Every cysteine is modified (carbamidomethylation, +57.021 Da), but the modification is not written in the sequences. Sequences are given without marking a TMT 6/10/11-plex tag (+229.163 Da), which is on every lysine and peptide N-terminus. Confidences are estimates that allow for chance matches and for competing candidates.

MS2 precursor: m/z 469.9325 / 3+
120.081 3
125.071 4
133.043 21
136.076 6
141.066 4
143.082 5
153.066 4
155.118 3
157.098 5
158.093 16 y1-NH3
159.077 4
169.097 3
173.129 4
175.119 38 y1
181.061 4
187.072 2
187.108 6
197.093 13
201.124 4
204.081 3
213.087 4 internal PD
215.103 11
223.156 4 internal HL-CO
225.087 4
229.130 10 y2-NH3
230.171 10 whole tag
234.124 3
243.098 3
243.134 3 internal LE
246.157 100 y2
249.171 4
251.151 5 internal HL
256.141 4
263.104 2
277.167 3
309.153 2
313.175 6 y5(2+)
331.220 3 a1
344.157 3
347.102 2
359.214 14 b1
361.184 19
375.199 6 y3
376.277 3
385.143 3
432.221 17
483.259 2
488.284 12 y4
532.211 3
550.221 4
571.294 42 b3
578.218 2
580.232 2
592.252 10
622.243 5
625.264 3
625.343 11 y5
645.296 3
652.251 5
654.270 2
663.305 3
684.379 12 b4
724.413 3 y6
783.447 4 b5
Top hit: EPDLVHLEAR
Confidence in the match: secure, 99%
PTMs: only the fixed ones; Elemental formula: C59[13C]4H103N16[15N]O19; Monoisotopic mass: 1406.7721 Da; Precursor error: +2.6 ppm; Matched intensity: 57%; Bonds covered: 8 of 9; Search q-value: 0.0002; Protein match: VPS10 domain-containing receptor SorCS1 (Sorcs1, Q9JLC4); Precursor neutral mass: 1406.776 Da

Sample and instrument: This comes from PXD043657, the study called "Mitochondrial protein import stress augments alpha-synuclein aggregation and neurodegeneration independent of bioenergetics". Sample origin: Mus musculus. Sample details: material: spinal cord, Triton X-100 insoluble fraction; extract: 0.5% Triton X-100 insoluble fraction. The protease here was trypsin. Measured on Orbitrap Fusion Lumos.